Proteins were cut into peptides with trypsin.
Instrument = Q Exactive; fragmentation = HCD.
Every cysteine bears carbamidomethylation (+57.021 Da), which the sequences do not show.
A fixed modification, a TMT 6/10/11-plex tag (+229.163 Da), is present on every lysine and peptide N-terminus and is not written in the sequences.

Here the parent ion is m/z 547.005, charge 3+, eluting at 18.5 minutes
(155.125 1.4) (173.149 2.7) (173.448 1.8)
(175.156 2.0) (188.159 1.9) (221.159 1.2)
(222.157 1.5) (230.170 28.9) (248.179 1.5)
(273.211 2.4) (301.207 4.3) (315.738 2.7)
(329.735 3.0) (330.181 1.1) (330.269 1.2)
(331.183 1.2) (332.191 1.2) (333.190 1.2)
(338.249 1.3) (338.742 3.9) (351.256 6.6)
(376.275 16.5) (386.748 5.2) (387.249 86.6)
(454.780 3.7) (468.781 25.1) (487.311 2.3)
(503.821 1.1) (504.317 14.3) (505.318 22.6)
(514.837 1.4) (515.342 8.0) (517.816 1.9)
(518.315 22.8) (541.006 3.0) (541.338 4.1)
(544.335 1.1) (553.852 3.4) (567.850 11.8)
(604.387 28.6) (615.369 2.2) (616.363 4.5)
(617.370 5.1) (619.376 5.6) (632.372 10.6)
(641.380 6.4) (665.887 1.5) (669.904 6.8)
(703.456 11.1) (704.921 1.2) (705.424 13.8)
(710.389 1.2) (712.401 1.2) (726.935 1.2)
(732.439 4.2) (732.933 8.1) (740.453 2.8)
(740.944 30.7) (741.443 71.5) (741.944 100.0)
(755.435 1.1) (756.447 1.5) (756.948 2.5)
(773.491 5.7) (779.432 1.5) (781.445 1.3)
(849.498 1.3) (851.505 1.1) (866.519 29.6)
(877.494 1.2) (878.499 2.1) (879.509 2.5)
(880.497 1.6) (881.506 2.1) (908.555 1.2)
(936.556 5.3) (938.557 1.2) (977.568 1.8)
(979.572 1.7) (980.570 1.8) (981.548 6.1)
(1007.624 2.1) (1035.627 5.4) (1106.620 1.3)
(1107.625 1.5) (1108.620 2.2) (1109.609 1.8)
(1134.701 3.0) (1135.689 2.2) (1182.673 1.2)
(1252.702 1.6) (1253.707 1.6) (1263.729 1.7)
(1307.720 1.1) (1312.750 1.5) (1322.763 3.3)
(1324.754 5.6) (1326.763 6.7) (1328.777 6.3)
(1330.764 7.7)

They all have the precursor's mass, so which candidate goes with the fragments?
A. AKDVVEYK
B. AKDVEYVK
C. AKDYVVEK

C (AKDYVVEK). b and y ion matches: 10 for A, 10 for B and 19 for C.

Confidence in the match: 99%
Assignments: 230.170 -> whole tag; 273.211 -> a1; 301.207 -> b1; 329.735 -> b2 2+; 376.275 -> y1; 387.249 -> b3 2+; 468.781 -> b4 2+; 487.311 -> y2-H2O; 505.318 -> y2; 518.315 -> b5 2+; 541.006 -> prec-H2O 3+; 541.338 -> prec-H2O 3+ iso1; 567.850 -> b6 2+; 604.387 -> y3; 632.372 -> b7 2+; 669.904 -> y7 2+; 703.456 -> y4; 773.491 -> b3; 849.498 -> y5-NH3; 866.519 -> y5; 908.555 -> a4; 936.556 -> b4; 981.548 -> y6; 1007.624 -> a5; 1035.627 -> b5; 1134.701 -> b6; 1263.729 -> b7